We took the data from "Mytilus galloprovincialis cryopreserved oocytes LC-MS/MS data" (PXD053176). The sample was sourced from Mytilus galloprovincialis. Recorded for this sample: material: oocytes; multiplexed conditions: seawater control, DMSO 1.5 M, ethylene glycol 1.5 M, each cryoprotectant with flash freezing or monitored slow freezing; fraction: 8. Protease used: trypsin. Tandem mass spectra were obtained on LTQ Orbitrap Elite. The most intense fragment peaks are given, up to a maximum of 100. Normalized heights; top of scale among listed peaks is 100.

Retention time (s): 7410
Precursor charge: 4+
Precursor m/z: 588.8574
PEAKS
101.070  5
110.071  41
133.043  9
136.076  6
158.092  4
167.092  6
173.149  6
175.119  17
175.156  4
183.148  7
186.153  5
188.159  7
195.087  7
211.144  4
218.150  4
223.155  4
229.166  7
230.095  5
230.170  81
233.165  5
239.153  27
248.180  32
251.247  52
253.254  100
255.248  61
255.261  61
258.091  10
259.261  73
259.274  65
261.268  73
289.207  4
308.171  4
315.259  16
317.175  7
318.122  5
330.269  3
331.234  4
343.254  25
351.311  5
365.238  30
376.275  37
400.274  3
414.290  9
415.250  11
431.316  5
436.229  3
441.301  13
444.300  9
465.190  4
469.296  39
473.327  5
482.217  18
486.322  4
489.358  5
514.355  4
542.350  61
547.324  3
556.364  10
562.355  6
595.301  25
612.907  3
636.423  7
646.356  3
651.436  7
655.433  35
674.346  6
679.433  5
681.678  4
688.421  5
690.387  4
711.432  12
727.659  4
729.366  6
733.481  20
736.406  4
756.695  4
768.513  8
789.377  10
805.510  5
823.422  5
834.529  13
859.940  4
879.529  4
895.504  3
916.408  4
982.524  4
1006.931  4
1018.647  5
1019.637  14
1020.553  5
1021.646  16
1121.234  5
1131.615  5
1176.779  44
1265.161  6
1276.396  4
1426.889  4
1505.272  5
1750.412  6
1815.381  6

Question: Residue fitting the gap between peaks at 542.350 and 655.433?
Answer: Difference 113.083, in line with leucine or isoleucine (L/I) (residue mass 113.084).

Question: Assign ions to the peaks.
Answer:
y1 376.28
y4 711.43
y9++ 736.41
b1 343.25
b2 414.29
b3 542.35
b4 655.43
b5 768.51
a1 315.26
a3 514.36
immonium Q 101.07
immonium H 110.07
immonium C(cam) 133.04
tag ion 230.17

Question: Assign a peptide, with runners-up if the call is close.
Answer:
* [TMT6plex]-IAQLLIDAGC[Carbamidomethyl]K[TMT6plex]PTHK[TMT6plex] (near certain, 99%)